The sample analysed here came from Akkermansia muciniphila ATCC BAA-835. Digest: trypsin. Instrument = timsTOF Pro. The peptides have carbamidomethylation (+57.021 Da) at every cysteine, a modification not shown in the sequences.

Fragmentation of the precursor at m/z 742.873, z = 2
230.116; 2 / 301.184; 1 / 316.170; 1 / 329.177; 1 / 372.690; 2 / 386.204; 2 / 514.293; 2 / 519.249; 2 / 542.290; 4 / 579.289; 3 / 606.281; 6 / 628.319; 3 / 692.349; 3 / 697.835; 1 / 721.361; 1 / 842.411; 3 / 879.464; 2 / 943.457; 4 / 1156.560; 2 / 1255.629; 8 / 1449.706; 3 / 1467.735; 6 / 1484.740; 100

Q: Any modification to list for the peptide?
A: No, none to report.

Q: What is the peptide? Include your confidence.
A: {"TQVGGVTVHSGGTER": "99%"}

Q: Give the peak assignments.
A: {"519.249": "y5", "606.281": "y6", "842.411": "y8", "943.457": "y9", "1156.560": "y12", "1255.629": "y13", "628.319": "y13^2", "692.349": "y14^2", "230.116": "b2", "329.177": "b3", "386.204": "b4", "542.290": "b6", "879.464": "b9", "301.184": "a3", "514.293": "a6", "1484.740": "precursor"}

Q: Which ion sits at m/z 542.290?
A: The peak at m/z 542.290 is the ion b6, which here means the first 6 residues (TQVGGV), charge 1+.

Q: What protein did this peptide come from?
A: cysteine desulfurase (Amuc_0470, B2UNT8), residues 268 to 282.

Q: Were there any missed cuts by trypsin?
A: Count: 0.

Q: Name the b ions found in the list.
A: b2, b3, b4, b6 and b9.